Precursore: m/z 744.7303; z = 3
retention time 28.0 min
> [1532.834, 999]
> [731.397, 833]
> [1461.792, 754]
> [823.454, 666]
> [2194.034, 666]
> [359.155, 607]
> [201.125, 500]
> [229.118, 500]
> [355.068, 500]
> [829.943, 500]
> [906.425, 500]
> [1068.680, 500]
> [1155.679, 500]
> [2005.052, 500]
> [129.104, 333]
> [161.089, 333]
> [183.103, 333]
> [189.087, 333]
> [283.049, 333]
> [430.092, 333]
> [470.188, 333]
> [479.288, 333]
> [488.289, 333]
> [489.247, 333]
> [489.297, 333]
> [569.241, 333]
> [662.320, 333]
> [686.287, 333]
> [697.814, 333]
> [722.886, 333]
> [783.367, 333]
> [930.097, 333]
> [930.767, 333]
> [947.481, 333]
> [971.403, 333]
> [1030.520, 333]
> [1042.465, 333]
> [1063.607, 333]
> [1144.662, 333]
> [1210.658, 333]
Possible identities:
1) EVSDGVIAPGYSQEALDILKK (strong, 90%)
Theoretical neutral mass: 2231.1685 Da | Precursor mass error: +0.2 ppm | Intensity explained: 36% | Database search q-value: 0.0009 | Order not shown by the fragments: E1-V2, S3-V6, P9-Y11, S12-K21
Assignments: y10 = 1144.662; y13 = 1461.792; y13++ = 731.397; y14 = 1532.834; y15++ = 823.454; b2 = 229.118; y1-H2O = 129.104; y13-NH3++ = 722.886; b5-H2O = 470.188; a2 = 201.125; internal-VSDG = 359.155

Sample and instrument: Sample conditions: organism: Schwanniomyces etchellsii; strain: CECT 11406; material: yeast cells. Cleaved with trypsin. Instrument for these spectra: TripleTOF 6600+.